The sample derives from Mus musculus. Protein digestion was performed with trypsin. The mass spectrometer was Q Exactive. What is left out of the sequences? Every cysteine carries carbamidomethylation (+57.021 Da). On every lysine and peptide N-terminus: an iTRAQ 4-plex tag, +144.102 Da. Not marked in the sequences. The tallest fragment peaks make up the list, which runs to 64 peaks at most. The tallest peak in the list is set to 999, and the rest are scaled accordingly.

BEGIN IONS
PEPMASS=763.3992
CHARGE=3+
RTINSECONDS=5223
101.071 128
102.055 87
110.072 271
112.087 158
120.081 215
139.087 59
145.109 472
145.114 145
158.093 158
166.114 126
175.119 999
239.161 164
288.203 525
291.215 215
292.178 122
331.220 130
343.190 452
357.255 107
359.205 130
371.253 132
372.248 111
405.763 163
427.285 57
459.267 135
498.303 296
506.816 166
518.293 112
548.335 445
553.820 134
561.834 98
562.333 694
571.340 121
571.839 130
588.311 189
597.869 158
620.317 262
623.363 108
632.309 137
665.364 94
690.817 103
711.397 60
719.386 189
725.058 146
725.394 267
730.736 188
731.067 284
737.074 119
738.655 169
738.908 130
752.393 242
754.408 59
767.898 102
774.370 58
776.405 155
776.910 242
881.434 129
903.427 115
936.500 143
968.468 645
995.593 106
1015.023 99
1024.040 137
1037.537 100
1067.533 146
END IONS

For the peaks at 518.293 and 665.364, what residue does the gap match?
The separation is 147.071, consistent with phenylalanine (F) at residue mass 147.068.

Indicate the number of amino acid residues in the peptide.
The peptide is 17 residues long.

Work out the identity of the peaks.
* 175.119 = y1+
* 288.203 = y2+
* 518.293 = y4+
* 665.364 = y5+
* 752.393 = y6+
* 881.434 = y7+
* 968.468 = y8+
* 1067.533 = y9+
* 372.248 = b2+
* 371.253 = b4++
* 158.093 = y1-NH3+
* 405.763 = b5-H3PO4++
* 995.593 = b7-H3PO4+
* 498.303 = b7-H3PO4++
* 562.333 = b8-H3PO4++
* 730.736 = precursor-H3PO4+++
* 101.071 = imm Q
* 102.055 = imm E
* 112.087 = imm R-NH3
* 120.081 = imm F
* 145.109 = tag ion
* 731.067 = precursor-H3PO4+++ iso1

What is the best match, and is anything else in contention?
ARPKS(ph)ANQVSESFTELR
Assignment confidence: 90%

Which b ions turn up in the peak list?
b2 and b4.